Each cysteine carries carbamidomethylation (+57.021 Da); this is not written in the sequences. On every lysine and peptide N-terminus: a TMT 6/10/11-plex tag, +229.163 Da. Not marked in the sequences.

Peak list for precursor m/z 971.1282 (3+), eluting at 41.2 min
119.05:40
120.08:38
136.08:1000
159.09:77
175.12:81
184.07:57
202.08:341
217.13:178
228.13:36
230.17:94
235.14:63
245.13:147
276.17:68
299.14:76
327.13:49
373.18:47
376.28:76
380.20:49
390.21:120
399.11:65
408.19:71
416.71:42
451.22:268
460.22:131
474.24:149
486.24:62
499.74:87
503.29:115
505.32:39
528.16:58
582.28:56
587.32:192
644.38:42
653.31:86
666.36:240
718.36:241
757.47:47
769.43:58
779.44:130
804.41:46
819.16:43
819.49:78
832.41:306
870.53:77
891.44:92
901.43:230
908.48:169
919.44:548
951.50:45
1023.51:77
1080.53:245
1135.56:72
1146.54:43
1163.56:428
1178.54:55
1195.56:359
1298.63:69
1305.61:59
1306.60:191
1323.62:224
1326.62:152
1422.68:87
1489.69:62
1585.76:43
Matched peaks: imm. F (120.08) | imm. Y (136.08) | y1 (175.12) | PF-28 internal (217.13) | VQ internal (228.13) | intact tag (230.17) | PF internal (245.13) | y2 (276.17) | YY-28 internal (299.14) | YY internal (327.13) | y3-17 (373.18) | y3 (390.21) | PFY internal (408.19) | b2 (474.24) | y4 (503.29) | b3 (587.32) | y11-18^2 (653.31) | y5 (666.36) | b4 (718.36) | y6 (779.44) | a5 (804.41) | b5 (832.41) | a6 (891.44) | b6-18 (901.43) | y7 (908.48) | b6 (919.44) | y8 (1023.51) | y9 (1080.53) | a8 (1135.56) | b8-17 (1146.54) | b8 (1163.56) | y10-17 (1178.54) | y10 (1195.56) | a9 (1298.63) | y11-18 (1305.61) | y11-17 (1306.60) | y11 (1323.62) | b9 (1326.62) | y12 (1422.68) | b10 (1489.69) | y13 (1585.76)
Matches:
* EDIMNSPFYYVQN(deam)GDEIYLNTR 0.99
Modifications: deamidation on N13 | Molecular formula: C127[13C]4H192N29[15N]O43S | Precursor error: +1.5 ppm | Share of listed intensity explained: 78% | Cleavages seen: 19 of 21 | Protein match: Gliding motility protein (AOB46_09065, A0A0N0IWM2) | Location: 230-251 | Neutral mass: 2910.363 Da | Residues the ladder does not order: E1-D2, P7-F8

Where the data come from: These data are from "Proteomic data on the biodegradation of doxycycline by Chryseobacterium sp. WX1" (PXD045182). The sample analysed here came from Chryseobacterium sp. P567. The sample: strain: WX1; material: cells; time: 24 h; medium: doxycycline degradation medium. Enzyme: trypsin. Acquisition: HCD on Orbitrap Exploris 480.